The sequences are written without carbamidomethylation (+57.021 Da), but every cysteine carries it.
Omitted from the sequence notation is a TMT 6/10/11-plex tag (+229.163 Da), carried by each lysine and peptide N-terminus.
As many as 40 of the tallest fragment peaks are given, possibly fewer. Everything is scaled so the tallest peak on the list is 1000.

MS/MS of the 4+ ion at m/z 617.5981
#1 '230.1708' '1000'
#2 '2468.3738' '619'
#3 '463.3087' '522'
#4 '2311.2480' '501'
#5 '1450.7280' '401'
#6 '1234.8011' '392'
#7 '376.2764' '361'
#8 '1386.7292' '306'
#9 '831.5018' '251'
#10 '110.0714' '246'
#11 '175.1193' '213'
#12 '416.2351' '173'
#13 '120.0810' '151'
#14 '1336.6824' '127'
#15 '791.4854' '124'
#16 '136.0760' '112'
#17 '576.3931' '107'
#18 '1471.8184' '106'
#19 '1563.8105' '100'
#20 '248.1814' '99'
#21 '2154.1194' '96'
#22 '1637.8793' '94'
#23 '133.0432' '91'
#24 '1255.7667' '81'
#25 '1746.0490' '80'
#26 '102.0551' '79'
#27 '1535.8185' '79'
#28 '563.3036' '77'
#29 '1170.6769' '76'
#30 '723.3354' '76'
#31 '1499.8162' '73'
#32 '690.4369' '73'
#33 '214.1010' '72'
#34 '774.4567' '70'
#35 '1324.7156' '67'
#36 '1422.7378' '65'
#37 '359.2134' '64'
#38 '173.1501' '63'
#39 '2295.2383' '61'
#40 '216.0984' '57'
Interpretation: EM[Oxidation]TNEEKNIITNLSK
Reliability: near certain, 99%
PTMs: oxidation on M2
Elemental formula: C97[13C]12H186N23[15N]3O35S
Calculated monoisotopic mass: 2466.3608 Da
Precursor error: +1.0 ppm
Share of listed intensity explained: 48%
Backbone bonds with an ion: 9 of 14
Protein: DNA topoisomerase 1 (TOP1, P11387)
Organism: Homo sapiens
Measured neutral mass: 2466.363 Da
Residues the ladder does not order: M2-K7
Labelled peaks:
  230.1708 whole tag
  463.3087 y2
  1450.7280 b8
  376.2764 y1
  1386.7292 b8-CH4SO
  1336.6824 b7
  791.4854 y5
  576.3931 y3
  1563.8105 b9
  102.0551 imm E
  1535.8185 a9
  1499.8162 b9-CH4SO
  690.4369 y4
  774.4567 y5-NH3
  1422.7378 a8
  359.2134 b1

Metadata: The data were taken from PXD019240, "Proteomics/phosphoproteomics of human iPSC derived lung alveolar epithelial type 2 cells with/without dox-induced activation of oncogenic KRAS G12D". organism=Homo sapiens. Peptides were produced with trypsin as the protease. Instrument | Q Exactive HF-X. Fragment m/z values are singly charged equivalents where a charge could be assigned, and as recorded otherwise.